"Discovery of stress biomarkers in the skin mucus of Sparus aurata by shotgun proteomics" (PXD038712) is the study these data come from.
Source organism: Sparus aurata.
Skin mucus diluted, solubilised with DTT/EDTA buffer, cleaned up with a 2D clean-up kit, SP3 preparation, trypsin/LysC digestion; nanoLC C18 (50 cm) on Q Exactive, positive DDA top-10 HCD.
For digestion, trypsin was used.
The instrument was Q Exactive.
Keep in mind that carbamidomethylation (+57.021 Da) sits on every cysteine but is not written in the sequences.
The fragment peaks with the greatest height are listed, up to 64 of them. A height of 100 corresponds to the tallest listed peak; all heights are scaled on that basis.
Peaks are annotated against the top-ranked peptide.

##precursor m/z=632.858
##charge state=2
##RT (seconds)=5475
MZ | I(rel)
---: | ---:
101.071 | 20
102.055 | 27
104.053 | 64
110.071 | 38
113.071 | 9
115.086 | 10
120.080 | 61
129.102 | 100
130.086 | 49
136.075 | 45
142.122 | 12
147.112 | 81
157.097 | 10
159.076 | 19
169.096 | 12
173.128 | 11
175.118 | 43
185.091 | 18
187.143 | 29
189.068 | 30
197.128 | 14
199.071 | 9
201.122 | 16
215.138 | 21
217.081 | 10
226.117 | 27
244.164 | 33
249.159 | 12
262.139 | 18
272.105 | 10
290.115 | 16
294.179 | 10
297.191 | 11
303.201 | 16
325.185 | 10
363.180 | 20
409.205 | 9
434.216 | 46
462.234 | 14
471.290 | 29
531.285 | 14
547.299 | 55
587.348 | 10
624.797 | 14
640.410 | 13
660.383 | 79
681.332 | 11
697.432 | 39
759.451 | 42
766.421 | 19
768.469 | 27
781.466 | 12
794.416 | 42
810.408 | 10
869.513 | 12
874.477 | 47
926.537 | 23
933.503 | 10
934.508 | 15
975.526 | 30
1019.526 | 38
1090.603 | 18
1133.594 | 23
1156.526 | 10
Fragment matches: 147.112 is y1, 303.201 is y3, 471.290 is y5, 681.332 is b5, 794.416 is b6, 1019.526 is b9, 129.102 is y1-H2O, 130.086 is y1-NH3, 766.421 is a6, 226.117 is PAG internal, 325.185 is PAGV internal, 102.055 is Imm-E, 120.080 is Imm-F
Call: RFEFTLPAGVK (secure)
Share of listed intensity explained: 31%
Bonds covered: 5 of 10
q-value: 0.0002
Taxon: Sparus aurata
Residues the ladder does not order: R1-T5, P7-A8
Likely interfering peptide: MGTTDVLIAGMR, 2+, precursor 632.82. Ions: 175.118 is y1, 189.068 is b2, 290.115 is b3, 363.180 is y3, 434.216 is y4, 547.299 is y5, 660.383 is y6, 759.451 is y7, 874.477 is y8, 975.526 is y9, 1133.594 is y11